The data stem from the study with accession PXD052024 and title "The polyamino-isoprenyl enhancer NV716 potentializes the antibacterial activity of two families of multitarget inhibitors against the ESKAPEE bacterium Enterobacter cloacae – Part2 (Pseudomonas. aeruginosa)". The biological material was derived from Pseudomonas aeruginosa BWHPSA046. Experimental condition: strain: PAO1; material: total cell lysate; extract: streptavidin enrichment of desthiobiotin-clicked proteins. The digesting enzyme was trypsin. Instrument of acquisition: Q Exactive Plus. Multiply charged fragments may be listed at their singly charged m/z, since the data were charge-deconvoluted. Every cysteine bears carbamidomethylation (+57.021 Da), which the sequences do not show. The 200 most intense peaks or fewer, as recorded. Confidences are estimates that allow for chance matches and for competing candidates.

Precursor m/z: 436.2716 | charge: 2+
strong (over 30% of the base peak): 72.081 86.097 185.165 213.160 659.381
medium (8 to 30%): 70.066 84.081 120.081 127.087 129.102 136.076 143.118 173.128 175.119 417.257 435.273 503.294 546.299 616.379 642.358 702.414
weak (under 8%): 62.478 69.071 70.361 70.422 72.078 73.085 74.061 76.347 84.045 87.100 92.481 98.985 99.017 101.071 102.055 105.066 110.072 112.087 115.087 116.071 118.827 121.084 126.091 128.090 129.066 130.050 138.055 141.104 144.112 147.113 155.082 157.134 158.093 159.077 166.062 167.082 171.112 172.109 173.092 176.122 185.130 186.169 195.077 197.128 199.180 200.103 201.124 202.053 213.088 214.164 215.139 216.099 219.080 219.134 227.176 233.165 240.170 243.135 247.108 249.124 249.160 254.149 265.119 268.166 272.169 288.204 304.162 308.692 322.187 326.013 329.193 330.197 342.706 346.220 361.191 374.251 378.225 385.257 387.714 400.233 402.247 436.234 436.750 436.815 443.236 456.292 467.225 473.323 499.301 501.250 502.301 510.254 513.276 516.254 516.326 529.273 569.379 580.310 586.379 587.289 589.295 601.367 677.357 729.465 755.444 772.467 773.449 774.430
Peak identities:
175.119 y1
346.220 y2
417.257 y3
546.299 y4
659.381 y5
330.197 y5^2
772.467 y6
213.160 b2
158.093 y1-NH3
329.193 y2-NH3
400.233 y3-NH3
529.273 y4-NH3
642.358 y5-NH3
755.444 y6-NH3
378.225 y6-NH3^2
185.165 a2
199.180 internal LL-CO
215.139 internal LE-CO
227.176 internal LL
243.135 internal LE
72.081 imm. V
84.045 imm. E-H2O
86.097 imm. L/I
102.055 imm. E
112.087 imm. R-NH3
73.085 imm. V 13C
87.100 imm. L/I 13C
176.122 y1 13C
186.169 a2 13C
214.164 b2 13C
Proposed peptide: VLLEAK(+43.01)R [90%]
Modified residues: carbamylation on K6
Theoretical neutral mass: 870.5287 Da
Precursor mass error: -0.1 ppm
Intensity explained: 57%
Backbone bonds with an ion: 6 of 6
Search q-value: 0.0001
Residues the ladder does not order: none